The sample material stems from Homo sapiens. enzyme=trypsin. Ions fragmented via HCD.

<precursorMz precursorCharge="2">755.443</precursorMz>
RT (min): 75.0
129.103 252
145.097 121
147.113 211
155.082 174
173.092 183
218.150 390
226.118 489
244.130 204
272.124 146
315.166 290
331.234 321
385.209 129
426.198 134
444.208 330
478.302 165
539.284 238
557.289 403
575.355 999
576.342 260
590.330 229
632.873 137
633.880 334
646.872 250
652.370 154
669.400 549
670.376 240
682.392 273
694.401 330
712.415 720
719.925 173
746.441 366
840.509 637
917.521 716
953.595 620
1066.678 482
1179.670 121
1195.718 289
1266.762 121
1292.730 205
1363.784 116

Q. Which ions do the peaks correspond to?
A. y1 +K at 147.113 | y2 +A at 218.150 | y3 +L at 331.234 | y4 +F at 478.302 | y5 +P at 575.355 | y6 +H at 712.415 | y7 +K at 840.509 | y8 +L at 953.595 | y9 +L at 1066.678 | y10 +E at 1195.718 | y11 +A at 1266.762 | y11++ at 633.880 | y12++ +A at 669.400 | y13++ +T at 719.925 | b2 +AT at 173.092 | b3 +A at 244.130 | b4 +A at 315.166 | b5 +E at 444.208 | b6 +L at 557.289 | b7 +L at 670.376 | b11++ at 590.330 | b12 +L at 1292.730 | b12++ at 646.872 | b13 +A at 1363.784 | b13++ at 682.392 | y1-H2O at 129.103 | b2-H2O at 155.082 | b3-H2O at 226.118 | b5-H2O at 426.198 | b6-H2O at 539.284 | b7-H2O at 652.370 | b9-H2O at 917.521 | a2 at 145.097 | parent-H2O++ at 746.441 | internal AAE at 272.124 | internal AAEL at 385.209

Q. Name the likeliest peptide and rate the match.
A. ATAAELLKHPFLAK (confidence 0.99)

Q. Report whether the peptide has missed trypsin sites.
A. The missed-cleavage count is 1, with no cut after K8.

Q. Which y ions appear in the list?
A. y1, y2, y3, y4, y5, y6, y7, y8, y9, y10, y11, y12 and y13.

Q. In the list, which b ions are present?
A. b2, b3, b4, b5, b6, b7, b11, b12 and b13.